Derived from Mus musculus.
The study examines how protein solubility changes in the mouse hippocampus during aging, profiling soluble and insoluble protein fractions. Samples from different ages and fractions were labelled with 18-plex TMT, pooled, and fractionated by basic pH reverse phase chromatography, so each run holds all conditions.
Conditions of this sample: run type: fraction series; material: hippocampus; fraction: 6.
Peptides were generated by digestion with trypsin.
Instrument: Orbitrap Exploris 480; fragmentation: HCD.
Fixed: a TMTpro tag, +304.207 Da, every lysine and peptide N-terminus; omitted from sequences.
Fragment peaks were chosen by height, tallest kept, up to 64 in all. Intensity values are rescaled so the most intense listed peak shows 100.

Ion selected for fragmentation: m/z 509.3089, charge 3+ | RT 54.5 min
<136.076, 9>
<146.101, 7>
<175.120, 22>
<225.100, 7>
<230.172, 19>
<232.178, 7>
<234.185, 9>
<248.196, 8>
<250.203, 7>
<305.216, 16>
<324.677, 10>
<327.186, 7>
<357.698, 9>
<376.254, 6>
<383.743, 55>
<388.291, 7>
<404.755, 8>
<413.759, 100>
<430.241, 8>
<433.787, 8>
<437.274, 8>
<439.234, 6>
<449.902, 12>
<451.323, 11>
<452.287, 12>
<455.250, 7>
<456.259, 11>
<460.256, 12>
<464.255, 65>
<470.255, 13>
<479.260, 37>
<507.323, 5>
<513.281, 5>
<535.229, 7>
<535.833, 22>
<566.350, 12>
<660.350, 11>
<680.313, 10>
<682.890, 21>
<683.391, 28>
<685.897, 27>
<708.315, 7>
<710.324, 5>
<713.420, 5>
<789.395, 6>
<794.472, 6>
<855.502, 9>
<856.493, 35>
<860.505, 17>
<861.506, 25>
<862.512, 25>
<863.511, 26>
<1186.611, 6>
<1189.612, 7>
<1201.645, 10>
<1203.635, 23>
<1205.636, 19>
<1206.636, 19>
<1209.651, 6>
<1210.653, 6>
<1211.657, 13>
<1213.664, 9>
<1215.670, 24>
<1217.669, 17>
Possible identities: {"KEFGPPSR": "90%"}
PTMs: only the fixed ones; Precursor mass error: +9.1 ppm; Share of listed intensity explained: 11%; Bond coverage: 5 of 7; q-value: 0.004; From protein: Kinesin-like protein KIF2A (Kif2a, P28740); Position in protein: 146-153; Organism: Mus musculus; Observed mass: 1524.905 Da; Residues the ladder does not order: P5-S7
Explained peaks:
<136.076, 9> "none"
<146.101, 7> "none"
<175.120, 22> "y1"
<225.100, 7> "none"
<230.172, 19> "none"
<232.178, 7> "none"
<234.185, 9> "none"
<248.196, 8> "none"
<250.203, 7> "none"
<305.216, 16> "tag ion"
<324.677, 10> "none"
<327.186, 7> "none"
<357.698, 9> "none"
<376.254, 6> "none"
<383.743, 55> "none"
<388.291, 7> "none"
<404.755, 8> "none"
<413.759, 100> "none"
<430.241, 8> "none"
<433.787, 8> "b2^2+"
<437.274, 8> "none"
<439.234, 6> "y4-NH3"
<449.902, 12> "none"
<451.323, 11> "none"
<452.287, 12> "none"
<455.250, 7> "none"
<456.259, 11> "y4"
<460.256, 12> "none"
<464.255, 65> "none"
<470.255, 13> "none"
<479.260, 37> "none"
<507.323, 5> "b3^2+"
<513.281, 5> "y5"
<535.229, 7> "none"
<535.833, 22> "b4^2+"
<566.350, 12> "none"
<660.350, 11> "y6"
<680.313, 10> "none"
<682.890, 21> "none"
<683.391, 28> "none"
<685.897, 27> "none"
<708.315, 7> "none"
<710.324, 5> "none"
<713.420, 5> "none"
<789.395, 6> "y7"
<794.472, 6> "none"
<855.502, 9> "none"
<856.493, 35> "none"
<860.505, 17> "none"
<861.506, 25> "none"
<862.512, 25> "none"
<863.511, 26> "none"
<1186.611, 6> "none"
<1189.612, 7> "none"
<1201.645, 10> "none"
<1203.635, 23> "none"
<1205.636, 19> "none"
<1206.636, 19> "none"
<1209.651, 6> "none"
<1210.653, 6> "none"
<1211.657, 13> "none"
<1213.664, 9> "none"
<1215.670, 24> "none"
<1217.669, 17> "none"